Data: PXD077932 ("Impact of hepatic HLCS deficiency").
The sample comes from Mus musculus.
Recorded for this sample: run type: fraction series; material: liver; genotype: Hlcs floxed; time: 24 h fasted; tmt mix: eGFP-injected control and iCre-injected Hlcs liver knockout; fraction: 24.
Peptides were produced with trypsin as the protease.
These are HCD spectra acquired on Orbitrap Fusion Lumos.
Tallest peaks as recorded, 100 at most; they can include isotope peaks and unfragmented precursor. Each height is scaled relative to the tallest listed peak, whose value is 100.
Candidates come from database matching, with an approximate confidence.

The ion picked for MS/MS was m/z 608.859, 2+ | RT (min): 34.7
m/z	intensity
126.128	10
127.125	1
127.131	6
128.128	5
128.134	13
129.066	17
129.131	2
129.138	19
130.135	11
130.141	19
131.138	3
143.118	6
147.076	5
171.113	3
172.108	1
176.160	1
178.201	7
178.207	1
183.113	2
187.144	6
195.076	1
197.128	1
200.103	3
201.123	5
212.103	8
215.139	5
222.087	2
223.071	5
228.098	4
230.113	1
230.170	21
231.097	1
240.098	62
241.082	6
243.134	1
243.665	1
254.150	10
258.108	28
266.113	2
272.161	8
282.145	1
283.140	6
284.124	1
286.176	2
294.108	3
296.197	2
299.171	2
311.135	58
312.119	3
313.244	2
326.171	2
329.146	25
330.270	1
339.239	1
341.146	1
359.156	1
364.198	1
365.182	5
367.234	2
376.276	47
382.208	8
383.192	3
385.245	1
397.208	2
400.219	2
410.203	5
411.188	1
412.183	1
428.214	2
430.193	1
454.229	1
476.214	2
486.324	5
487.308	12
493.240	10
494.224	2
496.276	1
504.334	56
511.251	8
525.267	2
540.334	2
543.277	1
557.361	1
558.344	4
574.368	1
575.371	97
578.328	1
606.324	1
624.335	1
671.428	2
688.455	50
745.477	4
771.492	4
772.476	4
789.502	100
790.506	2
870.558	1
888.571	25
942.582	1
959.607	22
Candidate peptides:
- EQAVTLAQK[+229.1629] (prob. 0.99)
Modified residues: a TMT 6/10/11-plex tag on K9
Theoretical neutral mass: 1215.7026 Da
Share of listed intensity explained: 86%
Source protein: Succinate--CoA ligase [ADP-forming] subunit beta, mitochondrial (Sucla2, Q9Z2I9)
Protein positions: 217-225
Order not shown by the fragments: E1-Q2
Fragment annotation:
126.128 → reporter
127.125 → reporter
127.131 → reporter
128.128 → reporter
128.134 → reporter
129.131 → reporter
129.138 → reporter
130.135 → reporter
130.141 → reporter
131.138 → reporter
143.118 → internal AV-CO
171.113 → internal AV
172.108 → internal QA-CO
183.113 → internal VT-H2O
187.144 → internal TL-CO
197.128 → internal TL-H2O
200.103 → internal QA
201.123 → internal VT
215.139 → internal TL
230.113 → a(2)
230.170 → intact tag
240.098 → b(2)-H2O
241.082 → b(2)-NH3
254.150 → internal AVT-H2O
258.108 → b(2)
272.161 → internal AVT
286.176 → internal TLA
299.171 → internal QAV
311.135 → b(3)-H2O
312.119 → b(3)-NH3
329.146 → b(3)
376.276 → y(1)
385.245 → internal AVTL
400.219 → a(4)
410.203 → b(4)-H2O
411.188 → b(4)-NH3
428.214 → b(4)
486.324 → y(2)-H2O
487.308 → y(2)-NH3
504.334 → y(2)
511.251 → b(5)-H2O
557.361 → y(3)-H2O
558.344 → y(3)-NH3
575.371 → y(3)
624.335 → b(6)-H2O
671.428 → y(4)-NH3
688.455 → y(4)
771.492 → y(5)-H2O
772.476 → y(5)-NH3
789.502 → y(5)
790.506 → y(5) iso1
870.558 → y(6)-H2O
888.571 → y(6)
942.582 → y(7)-NH3
959.607 → y(7)